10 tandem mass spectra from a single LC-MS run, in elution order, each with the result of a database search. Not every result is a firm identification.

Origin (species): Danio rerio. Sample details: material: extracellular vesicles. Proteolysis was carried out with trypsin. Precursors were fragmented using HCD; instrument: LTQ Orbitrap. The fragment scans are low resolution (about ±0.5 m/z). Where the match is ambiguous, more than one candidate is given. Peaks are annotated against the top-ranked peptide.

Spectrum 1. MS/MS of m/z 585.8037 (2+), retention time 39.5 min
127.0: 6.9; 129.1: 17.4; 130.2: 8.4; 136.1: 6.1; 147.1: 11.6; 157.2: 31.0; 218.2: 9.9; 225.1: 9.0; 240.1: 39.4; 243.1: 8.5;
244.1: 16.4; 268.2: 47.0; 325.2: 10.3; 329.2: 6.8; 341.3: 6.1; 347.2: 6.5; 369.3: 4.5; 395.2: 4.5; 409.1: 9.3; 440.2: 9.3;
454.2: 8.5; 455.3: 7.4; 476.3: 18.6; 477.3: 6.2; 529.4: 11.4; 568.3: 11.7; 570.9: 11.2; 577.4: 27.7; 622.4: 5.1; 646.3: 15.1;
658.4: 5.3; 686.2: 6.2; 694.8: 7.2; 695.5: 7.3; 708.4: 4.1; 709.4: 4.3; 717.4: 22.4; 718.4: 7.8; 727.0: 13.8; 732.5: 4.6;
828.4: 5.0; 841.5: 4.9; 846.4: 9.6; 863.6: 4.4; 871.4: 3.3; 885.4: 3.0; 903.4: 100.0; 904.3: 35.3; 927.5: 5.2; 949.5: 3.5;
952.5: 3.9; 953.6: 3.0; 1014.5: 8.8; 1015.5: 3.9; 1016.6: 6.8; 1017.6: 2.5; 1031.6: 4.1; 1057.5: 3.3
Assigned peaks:
147.1,y1 +K
218.2,y2 +A
347.2,y3 +E
476.3,y4 +E
646.3,y6 +AV
717.4,y7 +A
846.4,y8 +E
903.4,y9 +G
1031.6,y10 +Q
268.2,b2 +[+26.0157]-IQ
325.2,b3 +G
454.2,b4 +E
695.5,b7 +AAV
129.1,y1-H2O
329.2,y3-H2O
828.4,y8-H2O
885.4,y9-H2O
1014.5,y10-NH3
240.1,a2
477.3,y4+i
718.4,y7+i
904.3,y9+i
1015.5,y10-NH3+i
Match: [+26.0157]-IQGEAAVEEAK [0.85]
Mods: an acetaldehyde adduct on the N-terminus | Measured neutral mass: 1169.593 Da | Order not fixed by the main ion series: A6-V7

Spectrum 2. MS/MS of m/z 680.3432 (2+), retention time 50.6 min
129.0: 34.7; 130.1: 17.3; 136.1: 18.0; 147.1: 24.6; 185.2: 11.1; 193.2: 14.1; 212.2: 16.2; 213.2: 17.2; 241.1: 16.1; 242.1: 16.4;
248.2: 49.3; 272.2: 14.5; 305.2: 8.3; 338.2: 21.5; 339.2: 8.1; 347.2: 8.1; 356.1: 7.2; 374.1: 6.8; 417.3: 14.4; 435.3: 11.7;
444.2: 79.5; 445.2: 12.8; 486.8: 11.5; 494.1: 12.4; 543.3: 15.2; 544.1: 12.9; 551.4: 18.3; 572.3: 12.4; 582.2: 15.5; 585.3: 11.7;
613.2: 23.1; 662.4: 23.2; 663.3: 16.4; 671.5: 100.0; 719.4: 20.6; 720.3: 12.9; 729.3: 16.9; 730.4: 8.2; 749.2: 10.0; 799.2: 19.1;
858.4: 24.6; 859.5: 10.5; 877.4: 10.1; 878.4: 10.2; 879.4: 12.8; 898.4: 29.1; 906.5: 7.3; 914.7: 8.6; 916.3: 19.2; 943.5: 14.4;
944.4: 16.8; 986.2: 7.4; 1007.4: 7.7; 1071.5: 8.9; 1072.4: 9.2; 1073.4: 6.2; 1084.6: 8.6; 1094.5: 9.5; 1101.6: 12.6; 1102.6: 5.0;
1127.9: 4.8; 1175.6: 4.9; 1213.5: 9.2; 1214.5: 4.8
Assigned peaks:
147.1,y1 +K
248.2,y2 +T
347.2,y3 +V
444.2,y4 +P
543.3,y5 +V
272.2,y5(2+)
729.3,y6 +W
858.4,y7 +E
1101.6,y9 +DK
551.4,y9(2+)
374.1,b3 +[+42.0106]-SED
916.3,b7
1213.5,b10 +PVT
129.0,y1-H2O
1084.6,y9-NH3
241.1,b2-H2O
356.1,b3-H2O
613.2,b5-H2O
799.2,b6-H2O
898.4,b7-H2O
1094.5,b9-H2O
671.5,prec-H2O(2+)
445.2,y4+i
730.4,y6+i
859.5,y7+i
1102.6,y9+i
1214.5,b10+i
Match: [+42.0106]-SEDKEWVPVTK [0.75]
Measured neutral mass: 1358.672 Da

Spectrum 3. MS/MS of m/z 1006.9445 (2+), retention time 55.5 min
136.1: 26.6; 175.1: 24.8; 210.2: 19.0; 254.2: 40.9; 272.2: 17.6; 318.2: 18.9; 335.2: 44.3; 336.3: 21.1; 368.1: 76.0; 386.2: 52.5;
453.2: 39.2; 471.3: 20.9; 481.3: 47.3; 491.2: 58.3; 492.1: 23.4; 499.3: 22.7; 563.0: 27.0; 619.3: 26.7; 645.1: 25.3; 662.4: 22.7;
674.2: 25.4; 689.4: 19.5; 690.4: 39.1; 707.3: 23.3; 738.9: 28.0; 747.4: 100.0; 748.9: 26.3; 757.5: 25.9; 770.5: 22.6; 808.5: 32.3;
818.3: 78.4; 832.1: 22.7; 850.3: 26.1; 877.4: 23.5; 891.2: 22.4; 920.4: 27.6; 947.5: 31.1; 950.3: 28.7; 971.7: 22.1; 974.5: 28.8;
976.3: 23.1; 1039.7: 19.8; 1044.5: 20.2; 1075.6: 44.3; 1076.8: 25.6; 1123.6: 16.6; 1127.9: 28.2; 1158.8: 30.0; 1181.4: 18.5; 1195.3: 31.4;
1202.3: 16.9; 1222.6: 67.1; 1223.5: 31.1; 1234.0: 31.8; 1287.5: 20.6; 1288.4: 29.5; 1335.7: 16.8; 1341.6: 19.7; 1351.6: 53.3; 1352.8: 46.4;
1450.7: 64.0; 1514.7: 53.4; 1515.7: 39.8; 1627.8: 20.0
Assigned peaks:
175.1,y1 +R
335.2,y2 +C[+57.0215]
491.2,y4 +GV
619.3,y5 +Q
690.4,y6 +A
747.4,y7 +G
818.3,y8 +A
947.5,y9 +E
1075.6,y10 +Q
1222.6,y11 +M[+15.9949]
1351.6,y12 +E
1514.7,y13 +Y
1627.8,y14 +I
272.2,b2 +[+42.0106]-TQ
386.2,b3 +N
499.3,b4 +I
662.4,b5 +Y
318.2,y2-NH3
748.9,y13-H2O(2+)
254.2,b2-H2O
368.1,b3-H2O
481.3,b4-H2O
920.4,b7-H2O
471.3,a4
136.1,immonium Y
492.1,y4+i
1076.8,y10+i
1223.5,y11+i
1352.8,y12+i
1515.7,y13+i
Match: [+42.0106]-TQNIYEM[+15.9949]QEAGAQGVC[+57.0215]R [0.75]
Measured neutral mass: 2011.874 Da

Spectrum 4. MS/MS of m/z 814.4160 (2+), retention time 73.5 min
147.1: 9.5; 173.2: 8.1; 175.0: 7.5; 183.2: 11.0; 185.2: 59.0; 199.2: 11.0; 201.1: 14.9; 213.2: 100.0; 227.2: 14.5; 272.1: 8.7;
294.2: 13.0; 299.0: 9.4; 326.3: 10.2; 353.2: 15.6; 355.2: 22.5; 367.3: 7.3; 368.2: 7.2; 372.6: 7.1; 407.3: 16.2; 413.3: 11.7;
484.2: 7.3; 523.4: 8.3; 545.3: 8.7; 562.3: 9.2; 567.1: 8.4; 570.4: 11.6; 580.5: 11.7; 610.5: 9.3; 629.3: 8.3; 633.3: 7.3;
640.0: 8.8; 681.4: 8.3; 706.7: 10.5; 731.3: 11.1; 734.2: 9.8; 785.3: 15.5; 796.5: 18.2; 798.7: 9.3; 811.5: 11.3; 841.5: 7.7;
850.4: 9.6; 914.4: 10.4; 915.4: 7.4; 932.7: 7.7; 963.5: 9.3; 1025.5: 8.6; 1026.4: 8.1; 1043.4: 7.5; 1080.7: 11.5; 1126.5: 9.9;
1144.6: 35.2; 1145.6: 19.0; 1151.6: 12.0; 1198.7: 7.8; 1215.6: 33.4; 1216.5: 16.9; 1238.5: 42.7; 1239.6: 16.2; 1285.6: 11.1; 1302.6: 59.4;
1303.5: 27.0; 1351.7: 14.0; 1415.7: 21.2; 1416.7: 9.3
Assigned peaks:
147.1,y1 +K
294.2,y2 +M[+15.9949]
407.3,y3 +L
570.4,y4 +Y
785.3,y6 +NT
914.4,y7 +E
1043.4,y8 +T[+27.9949]
1144.6,y9 +T
1215.6,y10 +A
1302.6,y11 +S
1415.7,y12 +I
213.2,b2 +VL
326.3,b3 +I
413.3,b4 +S
484.2,b5 +A
1025.5,y8-H2O
1198.7,y10-NH3
1285.6,y11-NH3
185.2,a2
915.4,y7+i
1145.6,y9+i
1216.5,y10+i
1303.5,y11+i
1416.7,y12+i
Match: VLISATT[+27.9949]ENTYLM[+15.9949]K [0.85]
Mods: formylation on T7 and oxidation on M13 | Measured neutral mass: 1626.817 Da | Order not fixed by the main ion series: V1-L2, N9-T10

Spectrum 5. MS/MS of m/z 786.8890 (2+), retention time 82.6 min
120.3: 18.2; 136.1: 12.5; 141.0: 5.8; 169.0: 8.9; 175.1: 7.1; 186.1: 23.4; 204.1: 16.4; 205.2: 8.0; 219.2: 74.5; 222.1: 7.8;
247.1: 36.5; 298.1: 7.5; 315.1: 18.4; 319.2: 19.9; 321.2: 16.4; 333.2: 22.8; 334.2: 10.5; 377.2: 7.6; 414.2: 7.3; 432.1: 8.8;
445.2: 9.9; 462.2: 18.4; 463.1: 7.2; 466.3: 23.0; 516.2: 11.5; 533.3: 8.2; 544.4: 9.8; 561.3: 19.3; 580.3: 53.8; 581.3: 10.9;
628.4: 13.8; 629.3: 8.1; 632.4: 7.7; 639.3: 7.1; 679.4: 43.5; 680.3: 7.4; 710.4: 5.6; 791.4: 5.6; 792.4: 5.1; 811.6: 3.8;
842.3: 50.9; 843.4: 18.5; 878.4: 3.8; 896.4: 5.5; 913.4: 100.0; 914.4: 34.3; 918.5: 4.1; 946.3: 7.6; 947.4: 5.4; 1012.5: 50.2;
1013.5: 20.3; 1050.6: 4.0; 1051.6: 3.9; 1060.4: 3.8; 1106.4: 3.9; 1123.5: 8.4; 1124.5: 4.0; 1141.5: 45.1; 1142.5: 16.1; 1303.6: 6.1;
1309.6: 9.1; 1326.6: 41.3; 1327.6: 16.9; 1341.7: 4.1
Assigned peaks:
204.1,y1 +K[+57.0215]
319.2,y2 +D
466.3,y3 +F
580.3,y4 +N
679.4,y5 +V
842.3,y6 +Y
913.4,y7 +A
1012.5,y8 +V
1141.5,y9 +E
1326.6,y11 +GQ
247.1,b2 +VF
432.1,b4 +GQ
561.3,b5 +E
186.1,y1-H2O
896.4,y7-NH3
1123.5,y9-H2O
1309.6,y11-NH3
414.2,b4-H2O
544.4,b5-NH3
219.2,a2
533.3,a5
632.4,a6
1341.7,a12
120.3,immonium F
136.1,immonium Y
581.3,y4+i
680.3,y5+i
843.4,y6+i
914.4,y7+i
1013.5,y8+i
1142.5,y9+i
1327.6,y11+i
Match: VFGQEVAYVNFDK[+57.0215] [0.75]
Measured neutral mass: 1571.763 Da

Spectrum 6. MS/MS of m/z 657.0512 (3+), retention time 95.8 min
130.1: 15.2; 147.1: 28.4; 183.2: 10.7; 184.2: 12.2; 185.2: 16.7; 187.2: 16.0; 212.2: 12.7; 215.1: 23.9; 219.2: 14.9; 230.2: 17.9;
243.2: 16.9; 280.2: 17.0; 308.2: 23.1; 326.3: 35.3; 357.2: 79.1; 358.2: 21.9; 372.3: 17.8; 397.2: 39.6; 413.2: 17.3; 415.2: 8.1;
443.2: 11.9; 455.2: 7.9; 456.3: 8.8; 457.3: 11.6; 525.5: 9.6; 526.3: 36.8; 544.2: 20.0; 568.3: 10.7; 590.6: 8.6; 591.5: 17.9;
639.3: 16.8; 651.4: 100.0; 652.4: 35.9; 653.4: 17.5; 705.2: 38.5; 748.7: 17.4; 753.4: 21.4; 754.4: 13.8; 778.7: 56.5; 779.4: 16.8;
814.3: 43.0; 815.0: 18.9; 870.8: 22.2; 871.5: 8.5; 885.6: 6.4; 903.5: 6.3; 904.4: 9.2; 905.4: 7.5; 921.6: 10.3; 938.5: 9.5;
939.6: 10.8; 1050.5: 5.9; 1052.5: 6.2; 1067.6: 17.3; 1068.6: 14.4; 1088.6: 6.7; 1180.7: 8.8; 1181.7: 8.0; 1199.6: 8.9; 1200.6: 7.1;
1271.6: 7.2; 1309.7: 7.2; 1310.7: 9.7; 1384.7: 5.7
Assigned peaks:
147.1,y1 +K
357.2,y3 +PI
456.3,y4 +V
652.4,y6 +PV
753.4,y7 +T
938.5,y8 +K[+57.0215]
1067.6,y9 +E
1180.7,y10 +I
1309.7,y11 +E
705.2,y12(2+) +V
778.7,y13(2+) +F
814.3,y14(2+) +A
870.8,y15(2+) +L
230.2,b2 +QT
243.2,y2-NH3
1050.5,y9-NH3
525.5,y9-H2O(2+)
212.2,b2-H2O
397.2,b4-NH3
544.2,b5-NH3
885.6,b8-NH3
1199.6,b10-NH3
651.4,prec-H2O(3+)
358.2,y3+i
653.4,y6+i
1068.6,y9+i
1181.7,y10+i
1200.6,b10-NH3+i
Match: QTLAFVEIEK[+57.0215]TPVVPIK [0.70]
Measured neutral mass: 1968.132 Da

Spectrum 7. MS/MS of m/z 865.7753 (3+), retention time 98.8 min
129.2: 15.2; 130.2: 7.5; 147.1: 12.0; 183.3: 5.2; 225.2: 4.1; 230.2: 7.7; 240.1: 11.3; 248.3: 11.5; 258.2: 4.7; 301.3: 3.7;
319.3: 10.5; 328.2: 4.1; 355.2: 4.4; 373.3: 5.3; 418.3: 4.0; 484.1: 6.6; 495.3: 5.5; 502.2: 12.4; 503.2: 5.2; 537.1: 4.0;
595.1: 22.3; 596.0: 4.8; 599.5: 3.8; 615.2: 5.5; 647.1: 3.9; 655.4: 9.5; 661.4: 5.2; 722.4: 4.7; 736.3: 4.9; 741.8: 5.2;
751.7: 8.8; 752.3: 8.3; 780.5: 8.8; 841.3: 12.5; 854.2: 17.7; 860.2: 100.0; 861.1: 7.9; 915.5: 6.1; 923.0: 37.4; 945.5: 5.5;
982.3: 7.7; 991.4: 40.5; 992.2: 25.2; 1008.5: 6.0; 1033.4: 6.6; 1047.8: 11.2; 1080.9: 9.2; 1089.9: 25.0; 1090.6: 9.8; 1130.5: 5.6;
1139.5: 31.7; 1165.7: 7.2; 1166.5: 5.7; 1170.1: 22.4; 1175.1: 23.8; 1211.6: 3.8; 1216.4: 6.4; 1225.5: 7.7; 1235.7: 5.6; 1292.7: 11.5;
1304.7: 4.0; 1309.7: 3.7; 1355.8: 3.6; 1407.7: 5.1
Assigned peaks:
147.1,y1 +K
248.3,y2 +T
319.3,y3 +A
418.3,y4 +V
595.1,y11(2+)
841.3,y15(2+)
923.0,y16(2+) +Y
991.4,y17(2+) +H
1047.8,y18(2+) +L
780.5,y20(3+) +DE
258.2,b2 +[+42.0106]-SQ
373.3,b3 +D
502.2,b4 +E
615.2,b5 +L
752.3,b6 +H
915.5,b7 +Y
1292.7,b10 +TYL
1407.7,b11 +D
1089.9,b18(2+)
1139.5,b19(2+) +V
129.2,y1-H2O
301.3,y3-H2O
982.3,y17-H2O(2+)
240.1,b2-H2O
355.2,b3-H2O
1165.7,b20-H2O(2+)
1080.9,b18-H2O(2+) or b18-NH3(2+)
860.2,prec-H2O(3+)
503.2,b4+i
Match: [+42.0106]-SQDELHYTYLDTFGRPVLVATK [0.85]
Mods: acetylation on the N-terminus | Measured neutral mass: 2594.304 Da | Order not fixed by the main ion series: S1-Q2, T8-L10, T12-L18

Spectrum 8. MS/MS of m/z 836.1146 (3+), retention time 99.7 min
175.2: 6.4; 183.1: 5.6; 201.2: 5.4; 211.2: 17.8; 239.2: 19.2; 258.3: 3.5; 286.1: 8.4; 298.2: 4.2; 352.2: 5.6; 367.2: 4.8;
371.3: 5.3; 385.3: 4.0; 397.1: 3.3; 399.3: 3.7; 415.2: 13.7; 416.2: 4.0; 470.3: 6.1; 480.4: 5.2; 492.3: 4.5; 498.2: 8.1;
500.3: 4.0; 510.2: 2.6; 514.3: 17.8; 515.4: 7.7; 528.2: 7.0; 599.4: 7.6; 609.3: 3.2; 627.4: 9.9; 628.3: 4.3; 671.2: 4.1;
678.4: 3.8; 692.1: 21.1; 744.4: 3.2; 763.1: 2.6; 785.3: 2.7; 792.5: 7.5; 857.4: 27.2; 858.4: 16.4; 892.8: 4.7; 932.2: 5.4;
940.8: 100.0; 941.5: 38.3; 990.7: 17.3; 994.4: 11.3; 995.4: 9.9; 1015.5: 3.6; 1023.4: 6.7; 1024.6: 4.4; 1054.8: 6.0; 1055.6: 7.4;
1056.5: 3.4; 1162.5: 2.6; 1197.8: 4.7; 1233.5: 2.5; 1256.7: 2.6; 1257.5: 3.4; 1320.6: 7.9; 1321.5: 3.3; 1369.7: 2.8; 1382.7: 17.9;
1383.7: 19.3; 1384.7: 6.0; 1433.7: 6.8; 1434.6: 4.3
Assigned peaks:
175.2,y1 +R
857.4,y8
994.4,y9 +H
498.2,y9(2+)
1382.7,y12 +PYQ
692.1,y12(2+)
940.8,y17(2+)
286.1,b3 +IN[+0.9840]G
528.2,b5 +LE
627.4,b6 +V
211.2,b2-H2O
510.2,b5-H2O
609.3,b6-H2O
201.2,a2
628.3,b6+i
858.4,y8+i
1383.7,y12+i
Match: IN[+0.9840]GLEVPISSLPYQHPSGSIQIR [0.85]
Mods: deamidation on N2 | Measured neutral mass: 2505.322 Da | Order not fixed by the main ion series: I1-G3, L4-E5, P7-L11, P12-Q14, P16-I22

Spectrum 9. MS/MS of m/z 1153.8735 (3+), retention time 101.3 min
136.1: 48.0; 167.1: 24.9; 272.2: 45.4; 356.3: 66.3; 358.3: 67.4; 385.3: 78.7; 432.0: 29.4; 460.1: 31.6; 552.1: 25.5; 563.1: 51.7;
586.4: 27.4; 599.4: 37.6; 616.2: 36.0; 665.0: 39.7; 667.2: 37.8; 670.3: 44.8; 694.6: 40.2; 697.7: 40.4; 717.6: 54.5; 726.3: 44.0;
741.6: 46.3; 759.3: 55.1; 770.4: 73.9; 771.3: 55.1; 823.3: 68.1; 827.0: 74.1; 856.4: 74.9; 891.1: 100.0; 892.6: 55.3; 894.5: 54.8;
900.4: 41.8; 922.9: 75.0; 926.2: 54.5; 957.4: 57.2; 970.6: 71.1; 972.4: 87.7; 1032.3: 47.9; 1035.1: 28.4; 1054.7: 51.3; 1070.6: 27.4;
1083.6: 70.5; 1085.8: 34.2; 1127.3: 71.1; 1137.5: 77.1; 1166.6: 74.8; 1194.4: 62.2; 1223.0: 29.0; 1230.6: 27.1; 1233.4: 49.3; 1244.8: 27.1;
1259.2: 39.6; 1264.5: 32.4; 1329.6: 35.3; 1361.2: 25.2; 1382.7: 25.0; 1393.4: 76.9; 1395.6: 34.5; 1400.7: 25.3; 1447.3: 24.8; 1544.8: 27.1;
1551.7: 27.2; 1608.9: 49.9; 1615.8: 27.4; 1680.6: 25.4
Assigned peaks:
272.2,y2 +PR
385.3,y3 +L
599.4,y5 +TI
670.3,y6 +A
741.6,y7 +A
856.4,y8 +D
970.6,y9 +N
1083.6,y10 +I
1230.6,y11 +M[+15.9949]
1551.7,y14 +SAY
1608.9,y15 +G
356.3,b3 +AFH
1166.6,b9
770.4,b12(2+) +PLM[+31.9898]
827.0,b13(2+) +I
891.1,b15(2+) +GA
1395.6,b25(2+)
136.1,immonium Y
Match: AFHMDYYHTPLM[+31.9898]IGAAGSAYM[+15.9949]INDAATILPR [0.75]; alternatively AFHM[+31.9898]DYYHTPLMIGAAGSAYM[+15.9949]INDAATILPR [0.10]
Measured neutral mass: 3458.599 Da

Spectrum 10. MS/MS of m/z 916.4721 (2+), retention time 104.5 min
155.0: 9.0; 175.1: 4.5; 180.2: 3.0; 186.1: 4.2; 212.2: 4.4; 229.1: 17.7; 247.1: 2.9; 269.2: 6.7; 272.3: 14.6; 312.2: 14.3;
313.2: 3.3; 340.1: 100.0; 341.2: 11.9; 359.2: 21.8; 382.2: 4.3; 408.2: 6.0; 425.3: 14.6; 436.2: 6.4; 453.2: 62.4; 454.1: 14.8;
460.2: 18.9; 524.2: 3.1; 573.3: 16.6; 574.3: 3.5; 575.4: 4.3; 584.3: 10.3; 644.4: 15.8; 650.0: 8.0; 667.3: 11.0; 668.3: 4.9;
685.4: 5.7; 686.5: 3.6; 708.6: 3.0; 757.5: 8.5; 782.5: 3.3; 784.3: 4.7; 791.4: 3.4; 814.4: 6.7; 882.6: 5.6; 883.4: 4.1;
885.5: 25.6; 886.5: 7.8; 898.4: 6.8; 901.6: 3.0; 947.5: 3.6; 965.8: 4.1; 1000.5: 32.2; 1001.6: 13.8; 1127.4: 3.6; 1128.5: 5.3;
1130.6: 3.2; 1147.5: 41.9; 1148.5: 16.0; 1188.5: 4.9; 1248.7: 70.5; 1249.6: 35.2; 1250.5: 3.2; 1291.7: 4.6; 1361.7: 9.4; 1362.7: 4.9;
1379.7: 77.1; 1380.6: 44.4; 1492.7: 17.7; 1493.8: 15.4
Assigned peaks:
175.1,y1 +R
272.3,y2 +P
359.2,y3 +S
460.2,y4 +T
573.3,y5 +L
644.4,y6 +A
757.5,y7 +L
885.5,y8 +Q
1000.5,y9 +D
1147.5,y10 +F
1248.7,y11 +T
1379.7,y12 +M
1492.7,y13 +I
155.0,b2 +[+26.0157]-AG
212.2,b3 +G
340.1,b4 +Q
453.2,b5 +I
584.3,b6 +M
685.4,b7 +T
947.5,b9 +FD
1188.5,b11 +QL
1130.6,y10-NH3
1361.7,y12-H2O
436.2,b5-NH3
667.3,b7-H2O
814.4,b8-H2O
312.2,a4
425.3,a5
454.1,b5+i
886.5,y8+i
1001.6,y9+i
1148.5,y10+i
1249.6,y11+i
1380.6,y12+i
1493.8,y13+i
Match: [+26.0157]-AGGQIMTFDQLALTSPR [0.85]
Mods: an acetaldehyde adduct on the N-terminus | Measured neutral mass: 1830.930 Da | Order not fixed by the main ion series: A1-G2